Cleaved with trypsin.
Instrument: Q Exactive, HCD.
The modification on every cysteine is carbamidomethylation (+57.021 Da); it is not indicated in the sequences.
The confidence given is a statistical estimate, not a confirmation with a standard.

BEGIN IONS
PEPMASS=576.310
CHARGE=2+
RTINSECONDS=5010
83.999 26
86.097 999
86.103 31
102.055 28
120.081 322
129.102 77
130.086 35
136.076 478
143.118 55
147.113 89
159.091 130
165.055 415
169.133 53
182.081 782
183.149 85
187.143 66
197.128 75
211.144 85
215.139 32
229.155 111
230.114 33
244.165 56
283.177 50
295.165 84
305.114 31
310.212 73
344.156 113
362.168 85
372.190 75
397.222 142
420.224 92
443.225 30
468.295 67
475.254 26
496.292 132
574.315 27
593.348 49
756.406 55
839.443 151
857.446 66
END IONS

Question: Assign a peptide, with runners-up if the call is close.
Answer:
  VPIWPYTLY	very high, 99%

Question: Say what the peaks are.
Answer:
y1 182.081
y2 295.165
b2 197.128
b3 310.212
b4 496.292
b5 593.348
b6 756.406
b7 857.446
b7-18 839.443
a2 169.133
a4 468.295
internal-PI-28 183.149
internal-TL-28 187.143
internal-PI 211.144
internal-TL 215.139
internal-PYT 362.168
internal-PIW 397.222
internal-PYTL 475.254
imm. L/I 86.097
imm. Y 136.076
imm. W 159.091

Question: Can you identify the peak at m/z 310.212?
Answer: Peak m/z 310.212 -> b3: the first 3 residues (VPI), charge 1+.

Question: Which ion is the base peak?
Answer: mz=86.097; ion=imm. L/I; description=the immonium ion of leucine or isoleucine